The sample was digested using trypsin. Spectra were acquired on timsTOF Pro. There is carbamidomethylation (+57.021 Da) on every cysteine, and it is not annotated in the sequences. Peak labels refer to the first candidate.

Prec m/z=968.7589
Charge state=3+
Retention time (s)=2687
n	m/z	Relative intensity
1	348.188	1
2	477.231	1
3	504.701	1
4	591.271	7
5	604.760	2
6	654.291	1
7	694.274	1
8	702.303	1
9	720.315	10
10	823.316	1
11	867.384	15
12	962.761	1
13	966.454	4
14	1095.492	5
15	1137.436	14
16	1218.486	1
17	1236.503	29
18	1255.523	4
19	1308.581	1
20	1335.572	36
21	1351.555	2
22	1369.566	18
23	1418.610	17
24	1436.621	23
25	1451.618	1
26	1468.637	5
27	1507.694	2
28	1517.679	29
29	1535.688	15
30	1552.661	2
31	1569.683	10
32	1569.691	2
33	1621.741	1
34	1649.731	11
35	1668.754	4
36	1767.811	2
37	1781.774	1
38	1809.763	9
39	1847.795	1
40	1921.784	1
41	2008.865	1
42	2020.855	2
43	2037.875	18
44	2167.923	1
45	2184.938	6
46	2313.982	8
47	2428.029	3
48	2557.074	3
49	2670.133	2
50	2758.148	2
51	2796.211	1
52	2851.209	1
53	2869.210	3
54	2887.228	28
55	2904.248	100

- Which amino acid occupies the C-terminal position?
  It is lysine (K).

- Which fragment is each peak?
  348.188 = y3 | 477.231 = y4 | 504.701 = b10(2+) | 591.271 = y5 | 694.274 = b7 | 702.303 = y6-18 | 720.315 = y6 | 823.316 = b8 | 867.384 = y7 | 966.454 = y8 | 1095.492 = y9 | 1137.436 = b11 | 1218.486 = b12-18 | 1236.503 = b12 | 1255.523 = y10 | 1335.572 = b13 | 1351.555 = y11-18 | 1369.566 = y11 | 1418.610 = b14-18 | 1436.621 = b14 | 1451.618 = y12-17 | 1468.637 = y12 | 1507.694 = a15 | 1517.679 = b15-18 | 1535.688 = b15 | 1552.661 = y13-17 | 1569.683 = y13 | 1621.741 = a16 | 1649.731 = b16 | 1668.754 = y14 | 1767.811 = y15 | 1781.774 = a17 | 1809.763 = b17 | 1921.784 = b18-17 | 2020.855 = b19-17 | 2037.875 = b19 | 2167.923 = b20-17 | 2184.938 = b20 | 2313.982 = b21 | 2428.029 = b22 | 2557.074 = b23 | 2758.148 = b25 | 2904.248 = precursor

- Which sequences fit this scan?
  1. GSHSHGMEGQEVVTVNCEVFENENSK (prob. 99%)

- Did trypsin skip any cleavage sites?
  No site was missed.

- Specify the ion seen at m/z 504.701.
  m/z: 504.701 | Ion: b10(2+) | Description: the first 10 residues (GSHSHGMEGQ), charge 2+

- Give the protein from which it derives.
  Fetuin B (fetub, A0A674APJ8, Salmo trutta), residues 236 to 261.

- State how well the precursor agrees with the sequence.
  The deviation from the calculated m/z of 968.7556 is +3.4 ppm.